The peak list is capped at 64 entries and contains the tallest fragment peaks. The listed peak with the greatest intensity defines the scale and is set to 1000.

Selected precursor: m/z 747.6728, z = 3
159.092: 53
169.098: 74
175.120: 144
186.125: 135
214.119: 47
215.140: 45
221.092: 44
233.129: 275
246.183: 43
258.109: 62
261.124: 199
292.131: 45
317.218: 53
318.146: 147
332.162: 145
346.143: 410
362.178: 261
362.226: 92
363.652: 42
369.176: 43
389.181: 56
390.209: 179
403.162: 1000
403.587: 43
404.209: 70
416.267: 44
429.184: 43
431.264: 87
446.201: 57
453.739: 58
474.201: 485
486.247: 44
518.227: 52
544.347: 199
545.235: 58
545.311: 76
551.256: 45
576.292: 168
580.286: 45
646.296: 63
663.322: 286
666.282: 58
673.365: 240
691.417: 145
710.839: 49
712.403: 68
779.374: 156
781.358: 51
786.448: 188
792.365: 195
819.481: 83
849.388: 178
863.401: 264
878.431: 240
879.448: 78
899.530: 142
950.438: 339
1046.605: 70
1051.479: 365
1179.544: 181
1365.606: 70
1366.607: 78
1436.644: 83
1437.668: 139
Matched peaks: 175.120 (y1 +R); 390.209 (y4 +GTG); 576.292 (y5 +W); 663.322 (y6 +S); 332.162 (y6(2+)); 792.365 (y7 +E); 863.401 (y8 +A); 950.438 (y9 +S); 1051.479 (y10 +T); 1179.544 (y11 +Q); 1365.606 (y13 +GE); 1436.644 (y14 +A); 346.143 (b3 +[Gln->pyro-Glu]-QAY); 403.162 (b4 +G); 474.201 (b5 +A); 545.235 (b6 +A); 646.296 (y6-NH3); 318.146 (a3); 446.201 (a5); 169.098 (int AP); 221.092 (int YG); 233.129 (int PY-CO); 258.109 (int EQ); 261.124 (int PY); 292.131 (int AYG); 389.181 (int PYAG); 518.227 (int PYAGE); 159.092 (imm(W)); 1366.607 (y13+i)
Peptide call: [Gln->pyro-Glu]-QAYGAAPYAGEQTSAESWGTGR
Confidence: 99%
Modified residues: cyclisation to pyroglutamate on the N-terminus
Elemental formula: C97H137N27O35
Monoisotopic mass: 2239.9770 Da
Error: +8.7 ppm
Cleavages seen: 15 of 21
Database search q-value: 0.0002
Species: Dictyostelium discoideum
Order not shown by the fragments: Q1-Y3, P7-Y8, G10-E11, G19-G21

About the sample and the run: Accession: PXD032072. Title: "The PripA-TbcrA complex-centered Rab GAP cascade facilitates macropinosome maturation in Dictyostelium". Derived from Dictyostelium discoideum. The study identifies the PripA-TbcrA complex acting as a Rab GAP cascade during macropinosome maturation in Dictyostelium. Proteins bound to PripA-GFP were pulled down with anti-GFP beads, separated by SDS-PAGE, and each lane was cut into three slices for LC-MS/MS. The protease used was trypsin. MS instrument: Q Exactive | fragmentation: HCD.